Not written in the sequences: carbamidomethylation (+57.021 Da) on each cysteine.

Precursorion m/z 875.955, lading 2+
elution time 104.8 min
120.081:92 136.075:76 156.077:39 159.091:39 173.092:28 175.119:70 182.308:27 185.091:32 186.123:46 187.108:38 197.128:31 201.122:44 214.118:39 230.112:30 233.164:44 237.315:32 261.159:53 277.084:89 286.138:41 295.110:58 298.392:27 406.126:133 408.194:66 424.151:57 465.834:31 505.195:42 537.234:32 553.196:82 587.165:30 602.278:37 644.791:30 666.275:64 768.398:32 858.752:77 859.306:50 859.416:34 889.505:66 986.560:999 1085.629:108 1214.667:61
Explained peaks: y_1 at 175.119, y_9 at 889.505, y_10 at 986.560, y_11 at 1085.629, y_12 at 1214.667, b_2 at 261.159, b_3 at 408.194, b_4 at 537.234, b_5 at 666.275, b_5-64 at 602.278, a_2 at 233.164, internal VP at 197.128, internal SL at 201.122, internal M(ox)E at 277.084, internal FM(ox) at 295.110, internal M(ox)EE at 406.126, internal FM(ox)E at 424.151, internal M(ox)EEV at 505.195, internal FM(ox)EE at 553.196, immonium F at 120.081
Interpretation: IFM(ox)EEVPGGSLSSLLR [90%]
Modifications: oxidation on M3 | Chemical formula: C77H127N19O25S | Explained intensity: 74% | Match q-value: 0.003 | Source protein: Mitogen-activated protein kinase kinase kinase 6 (MAP3K6, O95382) | Position in protein: 720-735 | Species: Homo sapiens | Observed mass: 1749.895 Da | Stretches of unproven order: I1-F2, G8-L15

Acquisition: The sample analysed here came from Homo sapiens. Sample details: strain: hTERT ipn02.3 2lambda Schwann cell line; material: cultured Schwann cells; genotype: NF2 knockout; clone: NF2 knockout clone 3; medium: DMEM with 10% fetal bovine serum; extract: multiplexed kinase inhibitor bead (MIB) enrichment. Protease used: trypsin. Which instrument and fragmentation? Q Exactive HF and HCD.